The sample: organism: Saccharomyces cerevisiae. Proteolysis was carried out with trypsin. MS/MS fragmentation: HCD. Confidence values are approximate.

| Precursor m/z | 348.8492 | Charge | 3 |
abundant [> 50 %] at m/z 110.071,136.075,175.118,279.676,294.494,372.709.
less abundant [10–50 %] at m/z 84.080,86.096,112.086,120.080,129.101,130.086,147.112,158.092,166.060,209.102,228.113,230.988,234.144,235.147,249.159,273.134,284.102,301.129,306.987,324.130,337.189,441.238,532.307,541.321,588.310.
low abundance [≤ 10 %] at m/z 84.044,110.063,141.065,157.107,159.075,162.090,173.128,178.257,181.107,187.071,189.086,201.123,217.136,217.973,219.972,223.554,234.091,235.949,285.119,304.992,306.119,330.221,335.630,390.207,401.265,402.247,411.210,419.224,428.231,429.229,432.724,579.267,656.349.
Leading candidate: YHADLNRR
Estimated confidence: near certain
Mods: none
Chemical formula: C44H69N17O13
Calculated monoisotopic mass: 1043.5261 Da
Mass error: -0.3 ppm
Cleavages seen: 5 of 7
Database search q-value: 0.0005
Measured neutral mass: 1043.526 Da
Order not fixed by the main ion series: L5-R7
Peak identities: 86.096 [immonium L/I], 110.071 [immonium H], 112.086 [immonium R-NH3], 136.075 [immonium Y], 157.107 [y1-H2O], 158.092 [y1-NH3], 159.075 [internal AD-CO], 175.118 [y1], 181.107 [internal HA-CO], 187.071 [internal AD], 209.102 [internal HA], 273.134 [a2], 279.676 [y4²⁺], 294.494 [y7³⁺], 301.129 [b2], 324.130 [internal HAD], 337.189 [y5²⁺], 372.709 [y6²⁺], 428.231 [y3-NH3], 432.724 [y7-NH3²⁺], 441.238 [y7²⁺], 541.321 [y4-NH3], 656.349 [y5-NH3]